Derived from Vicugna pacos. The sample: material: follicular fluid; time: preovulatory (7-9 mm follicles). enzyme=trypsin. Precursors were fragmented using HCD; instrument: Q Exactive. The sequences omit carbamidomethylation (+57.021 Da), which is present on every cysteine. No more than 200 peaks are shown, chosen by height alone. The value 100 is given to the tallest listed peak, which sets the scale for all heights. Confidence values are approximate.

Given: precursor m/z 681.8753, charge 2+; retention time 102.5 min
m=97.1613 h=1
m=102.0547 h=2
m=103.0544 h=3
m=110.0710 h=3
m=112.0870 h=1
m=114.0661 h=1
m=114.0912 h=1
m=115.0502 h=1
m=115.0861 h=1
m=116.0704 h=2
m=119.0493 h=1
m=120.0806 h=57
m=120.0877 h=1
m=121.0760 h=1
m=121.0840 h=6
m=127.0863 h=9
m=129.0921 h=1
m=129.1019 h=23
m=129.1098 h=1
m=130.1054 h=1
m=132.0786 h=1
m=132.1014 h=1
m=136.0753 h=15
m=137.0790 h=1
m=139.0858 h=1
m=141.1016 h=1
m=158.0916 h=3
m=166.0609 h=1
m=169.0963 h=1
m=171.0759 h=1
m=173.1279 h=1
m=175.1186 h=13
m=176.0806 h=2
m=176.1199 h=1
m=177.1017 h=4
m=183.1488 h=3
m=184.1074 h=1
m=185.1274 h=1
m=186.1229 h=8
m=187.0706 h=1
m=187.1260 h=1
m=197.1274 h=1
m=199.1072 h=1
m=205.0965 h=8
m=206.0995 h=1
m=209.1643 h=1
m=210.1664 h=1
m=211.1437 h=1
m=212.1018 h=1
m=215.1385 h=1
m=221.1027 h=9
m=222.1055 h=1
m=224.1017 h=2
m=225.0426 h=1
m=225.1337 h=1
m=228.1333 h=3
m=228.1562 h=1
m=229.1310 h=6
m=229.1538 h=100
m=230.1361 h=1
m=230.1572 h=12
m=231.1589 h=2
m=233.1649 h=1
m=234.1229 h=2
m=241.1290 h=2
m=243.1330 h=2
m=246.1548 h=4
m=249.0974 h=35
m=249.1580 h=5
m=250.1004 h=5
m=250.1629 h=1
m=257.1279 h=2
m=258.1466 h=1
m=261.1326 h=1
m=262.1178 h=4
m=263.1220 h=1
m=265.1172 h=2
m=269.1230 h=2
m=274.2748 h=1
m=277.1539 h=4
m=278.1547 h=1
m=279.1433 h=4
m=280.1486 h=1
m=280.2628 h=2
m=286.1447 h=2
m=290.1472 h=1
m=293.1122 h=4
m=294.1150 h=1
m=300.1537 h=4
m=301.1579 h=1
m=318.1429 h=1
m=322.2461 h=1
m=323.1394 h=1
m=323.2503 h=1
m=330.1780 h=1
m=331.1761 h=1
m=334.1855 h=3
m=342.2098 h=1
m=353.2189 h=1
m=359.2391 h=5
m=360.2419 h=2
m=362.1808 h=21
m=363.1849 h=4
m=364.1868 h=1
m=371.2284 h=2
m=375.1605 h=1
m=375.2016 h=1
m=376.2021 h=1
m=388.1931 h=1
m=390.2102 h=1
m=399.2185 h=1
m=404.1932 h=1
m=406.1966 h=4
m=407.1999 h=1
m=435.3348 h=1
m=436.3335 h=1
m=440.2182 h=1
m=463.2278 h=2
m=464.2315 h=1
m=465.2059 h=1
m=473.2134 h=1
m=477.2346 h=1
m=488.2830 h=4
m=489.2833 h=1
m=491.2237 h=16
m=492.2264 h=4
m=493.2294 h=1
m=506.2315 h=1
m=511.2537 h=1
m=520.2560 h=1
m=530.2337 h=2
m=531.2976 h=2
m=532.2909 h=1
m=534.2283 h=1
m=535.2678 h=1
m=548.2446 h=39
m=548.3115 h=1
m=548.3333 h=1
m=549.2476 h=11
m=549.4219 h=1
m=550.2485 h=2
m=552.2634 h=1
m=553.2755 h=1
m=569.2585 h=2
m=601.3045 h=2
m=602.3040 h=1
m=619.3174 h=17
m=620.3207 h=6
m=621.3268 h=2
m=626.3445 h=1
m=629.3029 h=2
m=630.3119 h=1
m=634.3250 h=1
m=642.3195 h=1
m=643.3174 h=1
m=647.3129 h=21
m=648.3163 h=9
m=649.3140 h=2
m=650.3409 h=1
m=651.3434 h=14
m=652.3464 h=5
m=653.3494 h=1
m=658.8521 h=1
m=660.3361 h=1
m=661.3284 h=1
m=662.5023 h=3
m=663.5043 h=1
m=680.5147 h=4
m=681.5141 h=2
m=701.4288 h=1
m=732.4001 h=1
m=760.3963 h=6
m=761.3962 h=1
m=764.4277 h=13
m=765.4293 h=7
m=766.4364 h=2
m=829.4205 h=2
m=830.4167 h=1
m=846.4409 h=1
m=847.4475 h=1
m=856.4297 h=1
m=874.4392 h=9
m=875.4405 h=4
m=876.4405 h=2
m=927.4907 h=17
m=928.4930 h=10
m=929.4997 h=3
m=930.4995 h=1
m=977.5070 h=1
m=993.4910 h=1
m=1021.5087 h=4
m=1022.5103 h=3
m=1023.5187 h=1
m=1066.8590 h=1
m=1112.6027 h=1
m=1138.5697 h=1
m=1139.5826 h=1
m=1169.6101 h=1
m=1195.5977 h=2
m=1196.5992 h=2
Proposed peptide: [Gln->pyro-Glu]-QHLEGVLNFLPL (confident)
Precursor mass error: +1.3 ppm; Intensity explained: 61%; Bond coverage: 10 of 11; Neutral mass: 1361.736 Da; Order not fixed by the main ion series: Q1-H2
Explained peaks: imm. E at 102.0547; imm. H at 110.0710; y1-H2O at 114.0912; imm. F at 120.0806; imm. F+i at 121.0840; y1 at 132.1014; internal-EG at 187.0706; y2-H2O at 211.1437; internal-LE-CO at 215.1385; a2 at 221.1027; a2+i at 222.1055; internal-LN at 228.1333; y2 at 229.1538; y2+i at 230.1572; y2+2i at 231.1589; internal-NF-CO at 234.1229; internal-LE at 243.1330; b2 at 249.0974; b2+i at 250.1004; internal-NF at 262.1178; internal-NF+i at 263.1220; internal-LEG at 300.1537; internal-LEG+i at 301.1579; a3 at 334.1855; b3 at 362.1808; b3+i at 363.1849; b3+2i at 364.1868; internal-LNF at 375.2016; internal-LNF+i at 376.2021; a4 at 463.2278; a4+i at 464.2315; b4-H2O at 473.2134; internal-LNFL at 488.2830; internal-LNFL+i at 489.2833; b4 at 491.2237; b4+i at 492.2264; b4+2i at 493.2294; b9^2 at 511.2537; b5-H2O at 530.2337; b5 at 548.2446; b5+i at 549.2476; b5+2i at 550.2485; a6 at 619.3174; a6+i at 620.3207; a6+2i at 621.3268; b6-H2O at 629.3029; b6-H2O+i at 630.3119; b6 at 647.3129; b6+i at 648.3163; b6+2i at 649.3140; a7 at 732.4001; b7 at 760.3963; b7+i at 761.3962; a8 at 846.4409; a8+i at 847.4475; b8-H2O at 856.4297; b8 at 874.4392; b8+i at 875.4405; b8+2i at 876.4405; b9 at 1021.5087; b9+i at 1022.5103; b9+2i at 1023.5187